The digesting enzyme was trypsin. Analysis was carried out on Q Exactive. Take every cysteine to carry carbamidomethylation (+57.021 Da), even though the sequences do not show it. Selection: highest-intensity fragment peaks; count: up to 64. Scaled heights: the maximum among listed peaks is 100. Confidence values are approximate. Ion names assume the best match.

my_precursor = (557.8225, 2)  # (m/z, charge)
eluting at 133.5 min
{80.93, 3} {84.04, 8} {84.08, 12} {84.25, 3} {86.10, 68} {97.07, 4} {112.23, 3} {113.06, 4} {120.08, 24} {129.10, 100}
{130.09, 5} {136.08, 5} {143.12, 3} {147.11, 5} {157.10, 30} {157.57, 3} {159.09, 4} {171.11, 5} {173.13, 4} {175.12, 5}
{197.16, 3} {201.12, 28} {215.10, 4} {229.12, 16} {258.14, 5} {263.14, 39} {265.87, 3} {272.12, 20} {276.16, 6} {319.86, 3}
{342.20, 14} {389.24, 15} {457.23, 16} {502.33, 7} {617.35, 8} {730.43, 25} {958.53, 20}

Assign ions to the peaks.
y1+ +K	147.11
y2+ +E	276.16
y3+ +L	389.24
y4+ +I	502.33
y5+ +D	617.35
y6+ +L	730.43
y8+ +DI	958.53
b2+ +GV	157.10
b3+ +D	272.12
y1-NH3+	130.09
y2-H2O+	258.14
a2+	129.10
int(DI-CO)	201.12
int(VD)	215.10
int(DI)	229.12
int(DIL)	342.20
int(DILD)	457.23
imm. E-H2O	84.04
imm. K-NH3	84.08
imm. L/I	86.10

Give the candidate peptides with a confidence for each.
#1 GVDILDILEK (very high)

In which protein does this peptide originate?
Macro domain-containing protein (MEDL_37881, A0A8S3SYR5), residues 21 to 30.